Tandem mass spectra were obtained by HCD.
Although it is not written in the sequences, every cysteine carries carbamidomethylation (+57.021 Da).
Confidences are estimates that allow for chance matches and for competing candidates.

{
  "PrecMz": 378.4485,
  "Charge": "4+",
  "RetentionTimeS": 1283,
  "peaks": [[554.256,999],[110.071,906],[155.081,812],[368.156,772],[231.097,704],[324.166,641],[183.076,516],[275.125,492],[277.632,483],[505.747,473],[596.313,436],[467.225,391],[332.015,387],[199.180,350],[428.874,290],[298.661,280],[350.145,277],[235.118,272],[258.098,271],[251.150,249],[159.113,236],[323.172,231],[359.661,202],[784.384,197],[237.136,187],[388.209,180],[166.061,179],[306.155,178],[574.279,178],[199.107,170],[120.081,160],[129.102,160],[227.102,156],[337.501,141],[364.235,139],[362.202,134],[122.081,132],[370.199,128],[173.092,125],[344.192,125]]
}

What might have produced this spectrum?
#1 IIHHPESTPHQSK (confidence 99%)

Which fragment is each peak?
110.071 H immonium | 505.747 y9++ | 596.313 y5 | 199.180 a2 | 428.874 y11+++ | 298.661 y5++ | 251.150 b4++ | 388.209 internal-IHH | 574.279 y10++ | 129.102 y1-H2O | 337.501 y9+++ | 364.235 b3 | 362.202 y3 | 173.092 y3-NH3++ | 344.192 y3-H2O

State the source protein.
Beta-taxilin (TXLNB, Q8N3L3), residues 509 to 521.